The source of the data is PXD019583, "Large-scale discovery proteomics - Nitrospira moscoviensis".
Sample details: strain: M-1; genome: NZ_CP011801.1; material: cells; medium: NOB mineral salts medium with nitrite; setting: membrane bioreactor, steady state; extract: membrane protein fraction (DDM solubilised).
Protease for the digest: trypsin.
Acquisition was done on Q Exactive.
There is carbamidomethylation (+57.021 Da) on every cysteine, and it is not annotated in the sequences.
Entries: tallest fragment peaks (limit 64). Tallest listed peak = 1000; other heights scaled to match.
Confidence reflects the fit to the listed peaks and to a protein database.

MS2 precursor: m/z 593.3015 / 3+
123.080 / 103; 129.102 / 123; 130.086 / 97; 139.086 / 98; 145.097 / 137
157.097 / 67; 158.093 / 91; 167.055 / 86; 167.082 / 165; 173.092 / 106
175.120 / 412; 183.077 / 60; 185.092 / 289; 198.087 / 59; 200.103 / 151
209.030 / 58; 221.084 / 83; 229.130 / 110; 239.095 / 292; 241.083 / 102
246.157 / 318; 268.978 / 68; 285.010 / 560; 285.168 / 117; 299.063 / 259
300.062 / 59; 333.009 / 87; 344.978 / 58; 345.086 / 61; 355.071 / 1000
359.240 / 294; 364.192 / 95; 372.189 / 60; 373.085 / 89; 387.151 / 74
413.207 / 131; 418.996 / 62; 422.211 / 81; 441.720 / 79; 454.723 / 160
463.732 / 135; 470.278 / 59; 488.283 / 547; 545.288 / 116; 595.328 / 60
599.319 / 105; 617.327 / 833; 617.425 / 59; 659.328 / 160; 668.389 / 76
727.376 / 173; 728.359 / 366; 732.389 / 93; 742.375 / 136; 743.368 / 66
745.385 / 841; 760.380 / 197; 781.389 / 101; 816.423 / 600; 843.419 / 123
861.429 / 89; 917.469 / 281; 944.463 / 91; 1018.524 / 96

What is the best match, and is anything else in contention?
QRLM[Oxidation]GGTTTAQEEIAR 0.99

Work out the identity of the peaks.
145.097: int TA-CO, 158.093: y1-NH3, 173.092: int TA, 175.120: y1, 200.103: int AQ, 229.130: y2-NH3, 246.157: y2, 285.168: b2, 359.240: y3, 364.192: y6-H2O 2+, 387.151: int QEE, 422.211: b8-H2O 2+, 470.278: y4-H2O, 488.283: y4, 545.288: b4, 595.328: b6-CH4SO, 599.319: y5-H2O, 617.327: y5, 659.328: b6, 727.376: y6-H2O, 728.359: y6-NH3, 732.389: a7, 742.375: b7-H2O, 745.385: y6, 760.380: b7, 816.423: y7, 843.419: b8-H2O, 861.429: b8, 917.469: y8, 944.463: b9-H2O, 1018.524: y9

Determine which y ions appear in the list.
y1, y2, y3, y4, y5, y6, y7, y8 and y9.